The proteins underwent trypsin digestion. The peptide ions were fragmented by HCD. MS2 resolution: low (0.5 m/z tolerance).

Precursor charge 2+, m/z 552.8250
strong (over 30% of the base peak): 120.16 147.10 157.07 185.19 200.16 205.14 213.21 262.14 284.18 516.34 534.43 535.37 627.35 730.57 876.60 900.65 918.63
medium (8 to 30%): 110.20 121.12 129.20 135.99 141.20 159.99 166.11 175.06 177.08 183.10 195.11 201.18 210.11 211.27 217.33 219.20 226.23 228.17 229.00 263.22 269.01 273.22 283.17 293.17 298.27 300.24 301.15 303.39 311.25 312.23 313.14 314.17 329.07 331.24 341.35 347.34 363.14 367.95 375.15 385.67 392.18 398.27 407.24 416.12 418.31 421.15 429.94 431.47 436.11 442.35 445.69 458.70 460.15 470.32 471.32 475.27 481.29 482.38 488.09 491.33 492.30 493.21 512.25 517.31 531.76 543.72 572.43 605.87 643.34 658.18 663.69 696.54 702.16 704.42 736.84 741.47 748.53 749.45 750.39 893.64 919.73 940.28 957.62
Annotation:
147.10  y1
331.24  y3
730.57  y7
900.65  y9
957.62  y10
205.14  b2
262.14  b3
375.15  b4
177.08  a2
Sequence: FGGLSQLAALK (98%)
Modified residues: none
Chemical formula: C51H85N13O14
Monoisotopic mass: 1103.6339 Da
Share of listed intensity explained: 12%
Bond coverage: 6 of 10
From protein: Metalloprotease, putative (DR_0617, Q9RWP9)
Precursor neutral mass: 1103.635 Da